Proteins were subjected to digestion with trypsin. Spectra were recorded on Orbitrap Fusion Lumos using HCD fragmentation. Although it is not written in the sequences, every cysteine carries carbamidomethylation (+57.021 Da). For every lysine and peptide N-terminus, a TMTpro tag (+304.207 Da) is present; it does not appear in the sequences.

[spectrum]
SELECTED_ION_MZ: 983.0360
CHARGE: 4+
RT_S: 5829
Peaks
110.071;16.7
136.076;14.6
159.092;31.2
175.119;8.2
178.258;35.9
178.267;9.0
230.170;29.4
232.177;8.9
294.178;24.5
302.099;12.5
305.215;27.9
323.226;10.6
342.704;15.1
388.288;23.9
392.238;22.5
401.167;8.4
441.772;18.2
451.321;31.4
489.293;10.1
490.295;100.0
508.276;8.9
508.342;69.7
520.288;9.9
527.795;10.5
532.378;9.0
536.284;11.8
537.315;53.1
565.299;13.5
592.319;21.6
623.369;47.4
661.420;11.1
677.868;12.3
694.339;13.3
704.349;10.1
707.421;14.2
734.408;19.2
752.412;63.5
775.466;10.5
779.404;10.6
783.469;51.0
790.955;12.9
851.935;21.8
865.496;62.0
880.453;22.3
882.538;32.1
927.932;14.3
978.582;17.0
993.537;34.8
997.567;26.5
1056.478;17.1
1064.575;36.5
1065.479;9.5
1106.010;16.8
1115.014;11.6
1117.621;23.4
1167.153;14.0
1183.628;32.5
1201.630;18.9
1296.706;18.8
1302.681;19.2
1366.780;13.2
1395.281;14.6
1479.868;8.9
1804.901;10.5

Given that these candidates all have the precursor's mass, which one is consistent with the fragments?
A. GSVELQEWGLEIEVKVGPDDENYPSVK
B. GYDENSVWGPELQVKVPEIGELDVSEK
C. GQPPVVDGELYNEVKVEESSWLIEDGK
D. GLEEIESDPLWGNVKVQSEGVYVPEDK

Answer: C (GQPPVVDGELYNEVKVEESSWLIEDGK). Ion types: b and y; matched: 1 for A, 1 for B, 14 for C and 2 for D.

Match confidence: high, 99%
Labelled peaks:
y1: 451.321
y2: 508.342
y3: 623.369
y4: 752.412
y5: 865.496
y6: 978.582
b2: 490.295
b5: 783.469
b6: 882.538
b7: 997.567
b9: 1183.628
b10: 1296.706
b15(2+): 1117.621
b16(2+): 1167.153
y4-H2O: 734.408
internal DGE: 302.099
internal VDGE: 401.167
internal PPVVD: 508.276
internal VK: 532.378
internal EVK: 661.420
internal NEVK: 775.466
immonium Y: 136.076
immonium W: 159.092
intact tag: 305.215
Probable co-eluting peptide: EMAGDNKLLGQFTLIGIPPAPR, charge 3, m/z 982.90; its peaks: y1 175.119, y5 537.315, b2 565.299, y7 707.421, y13 1366.780, y14 1479.868